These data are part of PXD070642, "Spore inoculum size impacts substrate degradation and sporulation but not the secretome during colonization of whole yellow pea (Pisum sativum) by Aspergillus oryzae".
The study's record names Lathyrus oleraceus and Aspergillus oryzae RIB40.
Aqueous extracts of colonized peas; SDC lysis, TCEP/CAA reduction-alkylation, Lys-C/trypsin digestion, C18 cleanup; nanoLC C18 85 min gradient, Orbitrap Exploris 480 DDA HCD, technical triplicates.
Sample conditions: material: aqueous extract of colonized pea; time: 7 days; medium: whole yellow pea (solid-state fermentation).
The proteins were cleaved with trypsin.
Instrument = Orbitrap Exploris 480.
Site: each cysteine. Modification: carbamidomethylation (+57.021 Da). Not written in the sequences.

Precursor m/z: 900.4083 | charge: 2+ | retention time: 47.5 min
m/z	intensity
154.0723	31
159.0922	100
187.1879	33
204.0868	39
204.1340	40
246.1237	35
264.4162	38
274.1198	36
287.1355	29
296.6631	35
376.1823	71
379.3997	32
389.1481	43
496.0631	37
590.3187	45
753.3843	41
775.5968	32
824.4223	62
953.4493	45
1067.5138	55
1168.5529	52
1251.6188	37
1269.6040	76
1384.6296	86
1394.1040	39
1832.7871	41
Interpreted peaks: y(2) +GK at 204.13; y(4) +GN(deam) at 376.18; y(6) +TL at 590.32; y(7) +Y at 753.38; y(8) +A at 824.42; y(9) +E at 953.45; y(10) +N at 1067.51; y(11) +T at 1168.55; y(12) +T at 1269.60; y(13) +D at 1384.63; int(SW-CO) at 246.12; int(SW) at 274.12; int(SWD) at 389.15; W immonium at 159.09
Best candidate: AASWDTTNEAYTLGN(deam)GK [0.98]
Modifications: deamidation on N15; Theoretical neutral mass: 1798.8010 Da; Precursor mass error: +0.6 ppm; Explained intensity: 65%; Cleavages seen: 10 of 16; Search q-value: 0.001; Protein match: Probable alpha-fucosidase A (afcA, Q2USL3); Location: 23-39; Measured neutral mass: 1798.802 Da; Order not fixed by the main ion series: A1-W4, T12-L13, G14-N15, G16-K17